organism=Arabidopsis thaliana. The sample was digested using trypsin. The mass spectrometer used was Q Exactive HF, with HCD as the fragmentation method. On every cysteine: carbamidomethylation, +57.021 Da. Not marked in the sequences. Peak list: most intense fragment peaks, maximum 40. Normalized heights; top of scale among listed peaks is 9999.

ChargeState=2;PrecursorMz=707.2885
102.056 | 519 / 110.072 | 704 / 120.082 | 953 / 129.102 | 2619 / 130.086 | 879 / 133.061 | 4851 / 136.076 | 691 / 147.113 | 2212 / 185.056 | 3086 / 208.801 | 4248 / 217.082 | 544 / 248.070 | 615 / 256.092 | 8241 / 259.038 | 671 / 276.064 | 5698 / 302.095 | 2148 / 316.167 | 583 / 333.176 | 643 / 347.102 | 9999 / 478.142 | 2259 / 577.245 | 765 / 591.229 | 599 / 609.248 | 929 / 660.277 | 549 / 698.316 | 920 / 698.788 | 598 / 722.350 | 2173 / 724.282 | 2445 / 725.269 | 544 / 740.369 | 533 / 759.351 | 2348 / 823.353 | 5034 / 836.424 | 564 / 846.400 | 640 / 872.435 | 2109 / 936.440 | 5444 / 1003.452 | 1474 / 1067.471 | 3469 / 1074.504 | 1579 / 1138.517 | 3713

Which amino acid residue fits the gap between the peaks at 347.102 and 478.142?
The interval measures 131.040 and matches methionine (M), residue mass 131.040.

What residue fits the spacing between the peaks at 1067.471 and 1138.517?
The gap comes to 71.046. The residue that fits is alanine (A), residue mass 71.037.

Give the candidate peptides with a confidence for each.
DCAMLVM[Oxidation]DEADK
How sure: 0.99

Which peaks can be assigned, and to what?
Imm-E	102.056
y1-H2O	129.102
y1-NH3	130.086
y1	147.113
a2	248.070
b2	276.064
int. AML	316.167
y3	333.176
b3	347.102
b4	478.142
y5	577.245
b5	591.229
y6	724.282
y7-CH4SO	759.351
y7	823.353
y8-CH4SO	872.435
y8	936.440
y9	1067.471
y10	1138.517